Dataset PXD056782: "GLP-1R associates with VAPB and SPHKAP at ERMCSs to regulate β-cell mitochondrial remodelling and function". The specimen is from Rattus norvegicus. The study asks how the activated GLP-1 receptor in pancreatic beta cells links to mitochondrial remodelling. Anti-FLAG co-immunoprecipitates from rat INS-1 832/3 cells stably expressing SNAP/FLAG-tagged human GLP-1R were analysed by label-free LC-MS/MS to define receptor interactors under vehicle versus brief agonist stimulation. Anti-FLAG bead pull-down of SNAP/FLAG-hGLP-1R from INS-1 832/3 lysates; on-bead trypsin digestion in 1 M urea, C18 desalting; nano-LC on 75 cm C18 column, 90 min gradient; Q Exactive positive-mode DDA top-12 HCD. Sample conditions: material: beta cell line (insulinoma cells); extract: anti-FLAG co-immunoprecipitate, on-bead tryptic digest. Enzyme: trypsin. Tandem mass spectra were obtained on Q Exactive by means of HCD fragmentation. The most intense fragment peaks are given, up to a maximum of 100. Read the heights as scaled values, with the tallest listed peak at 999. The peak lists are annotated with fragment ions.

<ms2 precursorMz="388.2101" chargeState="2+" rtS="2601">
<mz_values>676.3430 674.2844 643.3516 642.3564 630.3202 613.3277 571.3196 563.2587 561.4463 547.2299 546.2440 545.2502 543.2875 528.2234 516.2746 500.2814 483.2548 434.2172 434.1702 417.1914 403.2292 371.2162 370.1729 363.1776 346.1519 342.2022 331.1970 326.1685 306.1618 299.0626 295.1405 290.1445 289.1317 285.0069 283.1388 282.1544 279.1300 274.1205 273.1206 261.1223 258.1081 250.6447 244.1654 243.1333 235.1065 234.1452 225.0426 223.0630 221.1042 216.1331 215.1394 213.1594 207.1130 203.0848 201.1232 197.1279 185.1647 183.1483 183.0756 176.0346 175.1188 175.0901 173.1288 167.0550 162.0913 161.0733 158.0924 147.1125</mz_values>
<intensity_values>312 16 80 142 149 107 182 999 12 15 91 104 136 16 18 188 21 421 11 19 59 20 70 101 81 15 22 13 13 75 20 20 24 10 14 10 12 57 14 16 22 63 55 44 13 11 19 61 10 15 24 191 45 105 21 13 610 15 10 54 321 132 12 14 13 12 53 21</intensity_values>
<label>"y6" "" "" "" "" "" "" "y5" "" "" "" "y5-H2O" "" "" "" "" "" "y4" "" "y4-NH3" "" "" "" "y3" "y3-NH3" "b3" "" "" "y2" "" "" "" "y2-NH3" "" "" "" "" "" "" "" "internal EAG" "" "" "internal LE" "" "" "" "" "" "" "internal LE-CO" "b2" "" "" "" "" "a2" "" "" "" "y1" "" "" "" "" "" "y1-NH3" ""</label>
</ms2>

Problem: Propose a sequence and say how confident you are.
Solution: VLEAGMR
Conf.: 99%